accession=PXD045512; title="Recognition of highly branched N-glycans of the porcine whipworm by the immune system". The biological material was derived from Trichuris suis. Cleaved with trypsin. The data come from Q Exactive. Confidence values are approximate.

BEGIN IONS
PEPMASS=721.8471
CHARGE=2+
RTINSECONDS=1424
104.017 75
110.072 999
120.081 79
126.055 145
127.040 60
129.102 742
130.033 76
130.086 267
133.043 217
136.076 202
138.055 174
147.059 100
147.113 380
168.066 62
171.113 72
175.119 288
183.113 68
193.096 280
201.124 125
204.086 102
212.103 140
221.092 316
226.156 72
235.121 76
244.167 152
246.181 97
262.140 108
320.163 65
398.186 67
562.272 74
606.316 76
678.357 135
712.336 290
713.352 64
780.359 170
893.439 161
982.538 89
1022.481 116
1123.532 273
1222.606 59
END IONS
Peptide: GYVTELC(+71.04)SEKDK (fairly confident)
Modifications: propionamide on C7
Error: +2.6 ppm
Backbone bonds with an ion: 8 of 11
Observed mass: 1441.680 Da
Order taken from the database: G1-Y2, S8-K10
Identified fragments:
129.102,y_1-H2O+
147.113,y_1+
221.092,b_2+
193.096,a_2+
1123.532,y_9+
130.086,y_1-NH3+
136.076,imm Y
780.359,y_6+
893.439,y_7+
1022.481,y_8+
262.140,y_2+
606.316,y_5+
562.272,y_9++
320.163,b_3+
1222.606,y_10+